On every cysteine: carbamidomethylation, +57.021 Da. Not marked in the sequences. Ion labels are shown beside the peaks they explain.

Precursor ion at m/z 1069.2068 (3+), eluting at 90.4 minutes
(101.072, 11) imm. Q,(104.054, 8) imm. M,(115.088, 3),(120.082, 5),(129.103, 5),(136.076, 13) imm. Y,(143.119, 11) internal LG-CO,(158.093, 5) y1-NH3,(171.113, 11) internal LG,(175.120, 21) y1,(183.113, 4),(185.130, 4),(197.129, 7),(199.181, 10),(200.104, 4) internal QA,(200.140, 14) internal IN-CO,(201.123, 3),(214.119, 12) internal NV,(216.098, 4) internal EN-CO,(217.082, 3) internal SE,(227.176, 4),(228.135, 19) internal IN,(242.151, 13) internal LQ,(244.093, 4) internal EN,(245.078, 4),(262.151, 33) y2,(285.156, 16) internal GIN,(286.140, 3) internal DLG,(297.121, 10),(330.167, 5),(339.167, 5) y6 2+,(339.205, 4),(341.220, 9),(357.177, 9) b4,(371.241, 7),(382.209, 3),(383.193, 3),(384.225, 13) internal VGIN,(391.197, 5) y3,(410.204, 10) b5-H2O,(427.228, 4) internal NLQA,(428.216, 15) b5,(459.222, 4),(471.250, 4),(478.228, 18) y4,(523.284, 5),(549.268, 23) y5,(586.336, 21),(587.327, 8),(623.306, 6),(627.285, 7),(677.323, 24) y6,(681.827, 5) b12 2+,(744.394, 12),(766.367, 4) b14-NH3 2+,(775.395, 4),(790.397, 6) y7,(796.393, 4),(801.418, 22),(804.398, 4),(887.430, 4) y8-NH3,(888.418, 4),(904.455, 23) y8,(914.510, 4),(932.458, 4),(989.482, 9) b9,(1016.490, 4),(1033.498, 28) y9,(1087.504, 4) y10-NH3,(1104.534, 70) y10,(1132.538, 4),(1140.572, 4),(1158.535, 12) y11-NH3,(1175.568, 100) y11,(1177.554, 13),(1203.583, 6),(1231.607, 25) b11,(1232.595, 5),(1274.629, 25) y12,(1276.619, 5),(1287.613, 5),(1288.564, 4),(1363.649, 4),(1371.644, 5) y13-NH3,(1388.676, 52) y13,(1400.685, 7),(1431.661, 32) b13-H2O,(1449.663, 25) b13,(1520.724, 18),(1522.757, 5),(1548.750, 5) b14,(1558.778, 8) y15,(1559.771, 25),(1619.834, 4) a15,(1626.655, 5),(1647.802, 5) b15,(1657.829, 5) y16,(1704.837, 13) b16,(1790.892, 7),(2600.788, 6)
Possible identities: {"ADLGAYQNRLEMSVVGINVAAENLQASESR": 0.98}
Modified residues: none; Calculated mass: 3204.5833 Da; Bonds covered: 22 of 29; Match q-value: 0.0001; Order not fixed by the main ion series: A1-G4, Y6-R9, L10-E11

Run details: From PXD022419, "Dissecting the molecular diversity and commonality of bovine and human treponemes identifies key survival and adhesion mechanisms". Sample details: organism: Treponema sp. T19; material: cell pellet. The protease here was trypsin. The measurements were made on Q Exactive.